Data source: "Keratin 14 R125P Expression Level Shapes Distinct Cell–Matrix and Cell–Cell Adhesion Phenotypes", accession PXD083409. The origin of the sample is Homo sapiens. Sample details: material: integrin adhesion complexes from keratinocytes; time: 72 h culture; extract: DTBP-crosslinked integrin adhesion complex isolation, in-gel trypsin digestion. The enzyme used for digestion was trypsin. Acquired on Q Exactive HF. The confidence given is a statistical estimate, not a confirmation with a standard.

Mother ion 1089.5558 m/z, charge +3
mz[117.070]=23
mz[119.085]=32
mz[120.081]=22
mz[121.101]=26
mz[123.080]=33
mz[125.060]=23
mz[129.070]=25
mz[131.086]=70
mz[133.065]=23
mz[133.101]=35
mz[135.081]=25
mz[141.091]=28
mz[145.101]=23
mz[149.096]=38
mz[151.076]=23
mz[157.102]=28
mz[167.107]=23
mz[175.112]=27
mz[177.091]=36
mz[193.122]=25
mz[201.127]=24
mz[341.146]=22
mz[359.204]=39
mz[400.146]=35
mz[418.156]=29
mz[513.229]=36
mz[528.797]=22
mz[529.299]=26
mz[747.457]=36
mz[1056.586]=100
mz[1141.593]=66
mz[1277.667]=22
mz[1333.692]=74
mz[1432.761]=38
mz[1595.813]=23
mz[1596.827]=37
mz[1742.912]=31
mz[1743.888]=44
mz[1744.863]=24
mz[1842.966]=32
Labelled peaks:
359.204: y3
747.457: y6
1056.586: y9
528.797: y9++
1333.692: y12
1432.761: y13
1595.813: y14
418.156: b4
400.146: b4-H2O
513.229: b5-H2O
341.146: internal-PEN
120.081: imm(F)
529.299: y9++ isotope
1596.827: y14 isotope
Proposed peptide: N[Deamidated]SNTLLNLDPENVVFYVGGYPPDFKLPSR - 45%; alternatively NSN[Deamidated]TLLNLDPENVVFYVGGYPPDFKLPSR - 30%; alternatively NSNTLLNLDPENVVFYVGGYPPDFKLPSR picked at isotope +1 - 5%
Neutral mass: 3265.646 Da